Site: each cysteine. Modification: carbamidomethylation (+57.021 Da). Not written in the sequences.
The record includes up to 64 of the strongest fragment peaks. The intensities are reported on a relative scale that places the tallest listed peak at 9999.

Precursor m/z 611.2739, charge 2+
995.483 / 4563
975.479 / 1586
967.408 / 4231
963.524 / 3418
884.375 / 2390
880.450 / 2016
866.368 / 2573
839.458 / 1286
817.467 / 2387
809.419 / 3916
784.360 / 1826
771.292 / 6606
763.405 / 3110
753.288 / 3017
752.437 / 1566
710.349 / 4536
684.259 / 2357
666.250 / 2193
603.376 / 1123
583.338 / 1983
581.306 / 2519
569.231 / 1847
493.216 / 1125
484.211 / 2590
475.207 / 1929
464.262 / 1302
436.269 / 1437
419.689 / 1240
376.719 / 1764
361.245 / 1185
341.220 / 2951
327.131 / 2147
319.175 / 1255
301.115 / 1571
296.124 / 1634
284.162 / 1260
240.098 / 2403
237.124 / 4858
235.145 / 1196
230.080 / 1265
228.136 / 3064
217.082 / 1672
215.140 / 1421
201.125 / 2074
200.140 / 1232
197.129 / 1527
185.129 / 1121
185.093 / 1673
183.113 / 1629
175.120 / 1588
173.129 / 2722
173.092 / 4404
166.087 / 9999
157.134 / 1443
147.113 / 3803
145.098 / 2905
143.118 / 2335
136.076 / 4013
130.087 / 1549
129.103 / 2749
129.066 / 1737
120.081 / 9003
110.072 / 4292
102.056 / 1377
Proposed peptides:
1) ESHSGADSLTAF	confident
Mods: none; Calculated monoisotopic mass: 1220.5309 Da; Cleavages seen: 7 of 11; Measured neutral mass: 1220.533 Da
Fragment matches: 102.06 a1, 110.07 Imm-H, 120.08 Imm-F, 166.09 y1, 217.08 b2, 237.12 y2, 484.21 b10-H2O^2+, 493.22 b10^2+, 569.23 b6, 666.25 b7-H2O, 684.26 b7, 771.29 b8, 866.37 b9-H2O, 884.38 b9, 967.41 b10-H2O

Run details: For digestion, trypsin was used. Precursors were fragmented using HCD.